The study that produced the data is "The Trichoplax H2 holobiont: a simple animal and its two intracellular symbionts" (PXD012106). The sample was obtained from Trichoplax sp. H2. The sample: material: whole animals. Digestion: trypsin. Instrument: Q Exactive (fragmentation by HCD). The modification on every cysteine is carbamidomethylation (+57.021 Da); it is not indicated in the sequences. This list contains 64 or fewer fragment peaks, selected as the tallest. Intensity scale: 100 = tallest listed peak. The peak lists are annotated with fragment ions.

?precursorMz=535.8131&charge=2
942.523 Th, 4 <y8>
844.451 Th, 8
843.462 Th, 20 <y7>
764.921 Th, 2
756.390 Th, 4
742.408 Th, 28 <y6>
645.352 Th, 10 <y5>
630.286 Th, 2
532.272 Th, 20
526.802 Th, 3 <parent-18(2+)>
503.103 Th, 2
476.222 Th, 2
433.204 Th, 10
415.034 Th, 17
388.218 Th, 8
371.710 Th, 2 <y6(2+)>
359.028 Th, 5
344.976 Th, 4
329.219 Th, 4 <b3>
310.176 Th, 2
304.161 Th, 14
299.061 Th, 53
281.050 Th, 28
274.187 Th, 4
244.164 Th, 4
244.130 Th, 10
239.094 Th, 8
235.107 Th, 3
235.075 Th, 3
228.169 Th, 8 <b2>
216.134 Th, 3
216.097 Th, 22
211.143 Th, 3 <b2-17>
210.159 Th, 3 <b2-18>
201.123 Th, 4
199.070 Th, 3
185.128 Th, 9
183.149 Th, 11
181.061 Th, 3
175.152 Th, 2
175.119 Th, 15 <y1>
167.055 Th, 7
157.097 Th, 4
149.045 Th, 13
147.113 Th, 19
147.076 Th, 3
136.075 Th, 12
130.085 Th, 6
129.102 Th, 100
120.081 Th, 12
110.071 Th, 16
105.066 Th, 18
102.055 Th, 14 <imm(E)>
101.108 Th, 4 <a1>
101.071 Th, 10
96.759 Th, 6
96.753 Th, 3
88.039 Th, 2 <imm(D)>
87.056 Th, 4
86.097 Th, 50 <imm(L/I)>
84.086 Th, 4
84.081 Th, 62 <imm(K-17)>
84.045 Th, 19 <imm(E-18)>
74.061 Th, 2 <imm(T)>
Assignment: KVTPEDLIR
Posterior probability: 98%
Could also be: none in contention
Modified residues: none; Theoretical neutral mass: 1069.6132 Da; Protein: FERM domain-containing protein (TRIADDRAFT_19795, B3RHY4); Neutral mass: 1069.612 Da